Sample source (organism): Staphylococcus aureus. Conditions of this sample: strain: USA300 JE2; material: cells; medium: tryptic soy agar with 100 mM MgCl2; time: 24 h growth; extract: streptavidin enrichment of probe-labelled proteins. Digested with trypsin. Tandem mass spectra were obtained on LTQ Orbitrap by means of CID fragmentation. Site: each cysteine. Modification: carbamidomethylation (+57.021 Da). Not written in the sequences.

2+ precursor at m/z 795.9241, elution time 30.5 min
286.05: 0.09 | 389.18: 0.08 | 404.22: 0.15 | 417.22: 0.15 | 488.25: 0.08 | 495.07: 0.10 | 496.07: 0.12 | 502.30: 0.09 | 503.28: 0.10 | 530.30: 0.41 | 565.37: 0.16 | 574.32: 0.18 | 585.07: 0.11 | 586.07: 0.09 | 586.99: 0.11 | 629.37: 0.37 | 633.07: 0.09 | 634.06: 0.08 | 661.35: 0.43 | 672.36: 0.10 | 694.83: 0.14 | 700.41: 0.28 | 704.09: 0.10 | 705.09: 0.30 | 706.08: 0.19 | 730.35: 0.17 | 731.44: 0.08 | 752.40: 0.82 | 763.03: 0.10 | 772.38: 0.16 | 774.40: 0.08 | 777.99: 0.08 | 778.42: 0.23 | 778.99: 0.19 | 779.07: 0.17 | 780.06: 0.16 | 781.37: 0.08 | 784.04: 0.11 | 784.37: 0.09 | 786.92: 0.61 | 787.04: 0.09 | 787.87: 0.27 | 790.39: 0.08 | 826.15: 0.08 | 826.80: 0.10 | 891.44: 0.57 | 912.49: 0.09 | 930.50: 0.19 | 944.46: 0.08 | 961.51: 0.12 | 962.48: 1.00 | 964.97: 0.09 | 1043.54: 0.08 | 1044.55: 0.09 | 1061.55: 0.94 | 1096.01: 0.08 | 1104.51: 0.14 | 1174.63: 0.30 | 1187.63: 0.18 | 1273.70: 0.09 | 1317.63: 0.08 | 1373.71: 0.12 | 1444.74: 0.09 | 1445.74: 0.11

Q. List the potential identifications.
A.
- IGM(ox)VIVATESAVDAAK (prob. 99%)

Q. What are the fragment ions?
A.
| m/z | ion |
|---|---|
| 404.22 | y4 |
| 503.28 | y5 |
| 574.32 | y6 |
| 661.35 | y7 |
| 790.39 | y8 |
| 891.44 | y9 |
| 962.48 | y10 |
| 1061.55 | y11 |
| 1174.63 | y12 |
| 1273.70 | y13 |
| 417.22 | b4 |
| 530.30 | b5 |
| 629.37 | b6 |
| 700.41 | b7 |
| 930.50 | b9 |
| 1187.63 | b12 |
| 1444.74 | b15 |
| 772.38 | y8-H2O |
| 944.46 | y10-H2O |
| 1043.54 | y11-H2O |
| 565.37 | b6-CH4SO |
| 912.49 | b9-H2O |
| 502.30 | a5 |
| 786.92 | parent-H2O++ |
| 1044.55 | y11-H2O 13C |
| 1445.74 | b15 13C |

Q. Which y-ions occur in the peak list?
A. y4, y5, y6, y7, y8, y9, y10, y11, y12 and y13.

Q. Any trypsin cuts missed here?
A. None.